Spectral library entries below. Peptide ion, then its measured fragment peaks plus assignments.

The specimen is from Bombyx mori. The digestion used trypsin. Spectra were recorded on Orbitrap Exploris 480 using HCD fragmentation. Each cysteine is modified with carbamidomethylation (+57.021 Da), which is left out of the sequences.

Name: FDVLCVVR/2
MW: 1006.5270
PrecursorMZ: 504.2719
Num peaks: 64
110.07 6
120.08 100 F immonium
129.10 21
130.07 3
130.09 6
136.08 32
147.11 7
157.10 3
158.09 3 y1-NH3
159.09 3
167.08 2
175.09 3
175.12 24 y1
183.15 7
185.17 13 int. VL-CO
187.11 3
191.12 4
199.18 11
207.11 12
211.14 3
213.16 11 int. VL
217.10 10
223.11 3
227.18 4
228.14 3
232.11 4 int. CV-CO
233.13 4
235.11 21 a2
241.16 3
257.16 4 y2-NH3
260.10 8 int. CV
263.10 33 b2
263.14 16
264.14 16
270.18 4
274.12 3 int. LC
274.19 4 y2
280.17 3
283.14 15
316.17 4
322.19 15
349.17 4
362.17 7 b3
373.19 10 int. VLC
373.26 7 y3
391.20 4
417.18 3
437.22 6
515.77 4
516.26 4 y4-NH3
533.29 38 y4
563.28 13
572.31 10
599.29 3
600.28 7
621.85 5
646.37 45 y5
651.35 2
678.39 5
696.34 7
697.34 12
745.44 34 y6
782.39 5
860.47 27 y7
Conf.: confident, 99%

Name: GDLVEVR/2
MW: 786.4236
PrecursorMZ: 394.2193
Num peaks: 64
84.04 7 E-H2O immonium
84.08 14
86.10 100 L/I immonium
88.04 3 D immonium
101.07 4
102.05 4 E immonium
104.05 3
110.07 12
112.09 3 R-NH3 immonium
115.09 6
116.07 5
120.08 13
127.05 8
128.11 6
129.07 2
129.10 16
130.09 8
133.10 4
136.08 11
139.12 2
145.06 4 a2
147.11 11
157.13 5
158.09 5 y1-NH3
173.06 5 b2
175.12 25 y1
185.13 16
185.16 21 int. LV-CO
201.12 7 int. DL-CO
213.16 7 int. LV
225.10 5
229.12 3 int. DL
233.17 5
240.13 4
249.16 3
250.16 6
257.16 3 y2-NH3
260.20 2
263.16 2
266.67 4
274.19 15 y2
278.16 5
286.14 4 b3
287.64 2
322.19 13
331.16 2
339.20 4
351.69 4
361.22 3
385.22 3 parent-H2O^2+
403.23 23 y3
435.27 3
437.21 6
450.28 4
462.23 7
490.24 2
492.26 4
502.30 25 y4
565.31 5
575.32 18
605.27 2
615.38 9 y5
674.38 3
676.32 3
Conf.: probable, 95%

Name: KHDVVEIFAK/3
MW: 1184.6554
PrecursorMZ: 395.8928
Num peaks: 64
127.09 10
129.10 43 y1-H2O
130.09 29 y1-NH3
132.08 7
141.07 7
143.12 14
147.11 46 y1
155.08 11
158.09 7
159.09 13
166.05 7
170.06 9
171.11 13
175.12 47
177.10 20
183.08 17
197.13 7
199.11 11
199.18 13
200.10 15
205.10 32
215.14 8
218.12 9
218.15 26 y2
222.12 49
227.10 9
229.13 31
243.13 10
245.13 10
250.12 15
266.12 8
266.16 7 b2
274.19 10
276.17 17
310.16 55
322.19 16
342.21 17
365.22 30 y3
373.24 17
380.16 7
381.19 11 b3
387.27 15
393.22 40
435.24 12
443.26 21
444.28 12
463.23 6 b4-NH3
478.30 12 y4
480.25 15 b4
504.26 8
507.30 13
516.31 23
522.27 49
564.33 19
572.32 9
587.35 39
589.34 7 y5-H2O
590.33 35
607.35 15 y5
619.32 30
644.37 100
676.34 62
678.36 8
701.36 13
Conf.: confident, 99%

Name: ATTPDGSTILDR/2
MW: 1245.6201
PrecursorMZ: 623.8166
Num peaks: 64
130.09 18
136.08 28
145.10 8 a2
147.11 25
153.14 23
155.08 30 b2-H2O
159.09 6
171.11 5
173.09 11 b2
175.12 41 y1
176.12 6
178.09 7
181.13 63
185.09 19
199.11 6
201.12 10
209.13 29
210.12 10
211.11 7
213.09 19
221.13 9
226.08 6
234.15 13
252.13 6
256.13 27 b3-H2O
260.19 6
262.14 8
270.11 7
276.13 6
290.14 6 y2
295.14 49
320.12 6
366.18 12
403.23 11 y3
406.19 5
454.30 43
478.74 6 y9-NH3^2+
479.26 8
487.25 17 y9^2+
487.75 56
516.32 7 y4
517.31 7
529.27 14
538.28 7
559.30 8
560.31 24
567.25 9
608.34 30
617.37 13 y5
680.32 6
705.40 9
728.29 6
761.41 31 y7
762.42 49
876.44 26 y8
877.45 49
939.47 6 b10-H2O
956.47 6 y9-NH3
973.50 25 y9
974.50 100
976.49 6
1027.44 8
1040.53 25
1075.55 7
Conf.: confident, 99%

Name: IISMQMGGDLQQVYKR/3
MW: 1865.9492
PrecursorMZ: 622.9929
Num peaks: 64
159.09 37
167.08 7
173.09 21
173.13 8
175.09 13
175.12 29 y1
185.07 11
191.09 24
199.18 100 a2
201.09 17
201.12 33
219.08 15
227.18 28 b2
229.12 18
246.18 17
256.15 21
260.11 15
274.16 14
281.13 9
284.14 15
288.17 23
294.18 19
296.20 7 b3-H2O
299.14 46
303.21 8 y2
312.16 8
314.21 10 b3
316.17 46
347.14 26 int. SMQ
359.27 9
395.23 10
466.28 21 y3
473.16 10
535.31 8
557.78 46
565.35 15 y4
572.23 9
582.31 12 y10^2+
586.24 8
614.32 18
647.83 13 y11^2+
659.37 28
685.32 11
693.41 18 y5
698.37 12
702.86 10 y12-H2O^2+
703.35 22 y12-NH3^2+
705.39 12
756.28 9
774.40 28
811.46 13
820.90 15 y14^2+
821.45 22
822.47 9
831.42 98
833.45 9
869.38 16
930.49 86
934.55 18 y7
942.45 8
1106.60 11 y9
1114.56 16
1163.62 48 y10
1294.66 31 y11
Conf.: confident, 99%